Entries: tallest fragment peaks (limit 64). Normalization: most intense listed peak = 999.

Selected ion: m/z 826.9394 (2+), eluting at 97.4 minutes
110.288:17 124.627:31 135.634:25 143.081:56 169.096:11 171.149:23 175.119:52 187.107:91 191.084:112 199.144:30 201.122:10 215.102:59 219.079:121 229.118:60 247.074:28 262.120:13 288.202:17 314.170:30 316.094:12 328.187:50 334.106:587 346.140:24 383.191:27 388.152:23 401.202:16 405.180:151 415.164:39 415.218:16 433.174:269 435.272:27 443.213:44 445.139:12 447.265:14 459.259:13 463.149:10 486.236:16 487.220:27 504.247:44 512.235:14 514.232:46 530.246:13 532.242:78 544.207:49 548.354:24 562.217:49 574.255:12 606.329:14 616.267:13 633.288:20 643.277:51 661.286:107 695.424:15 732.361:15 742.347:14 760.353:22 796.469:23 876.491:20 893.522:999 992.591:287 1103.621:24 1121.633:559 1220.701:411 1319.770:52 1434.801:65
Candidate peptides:
* SMDVVEVPTFLFIR, probability 99%
Modifications: none | Formula: C77H121N17O21S | Calculated monoisotopic mass: 1651.8644 Da | Precursor mass error: -0.1 ppm | Intensity explained: 91% | Neutral mass: 1651.864 Da
Peak identities:
y1+ 175.119
y2+ 288.202
y3+ 435.272
y4+ 548.354
y5+ 695.424
y6+ 796.469
y7+ 893.522
y7++ 447.265
y8+ 992.591
y9+ 1121.633
y10+ 1220.701
y11+ 1319.770
y12+ 1434.801
b2+ 219.079
b3+ 334.106
b4+ 433.174
b5+ 532.242
b6+ 661.286
b7+ 760.353
y7-NH3+ 876.491
y9-H2O+ 1103.621
b3-H2O+ 316.094
b4-H2O+ 415.164
b5-H2O+ 514.232
b6-H2O+ 643.277
b7-H2O+ 742.347
a2+ 191.084
a4+ 405.180
a5+ 504.247
a6+ 633.288
a7+ 732.361
int(VV-CO) 171.149
int(DV-CO) 187.107
int(VV) 199.144
int(VE-CO) 201.122
int(DV) 215.102
int(VE) 229.118
int(MD) 247.074
int(DVV) 314.170
int(VVE) 328.187
int(MDV) 346.140
int(DVVE) 443.213
int(PTFL) 459.259
int(PTFLF) 606.329

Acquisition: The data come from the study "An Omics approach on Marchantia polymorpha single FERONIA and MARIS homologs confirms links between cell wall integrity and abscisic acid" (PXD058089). Species of origin: Marchantia polymorpha. Conditions of this sample: run type: fraction series; material: thallus with rhizoids; pooled conditions: Tak-1, Tak-2, Mpfer-1, Mpmri-1; extract: strong cation exchange fractionation; fraction: SCX fraction 8. Digestion protease: trypsin. Setup: Q Exactive Plus, HCD.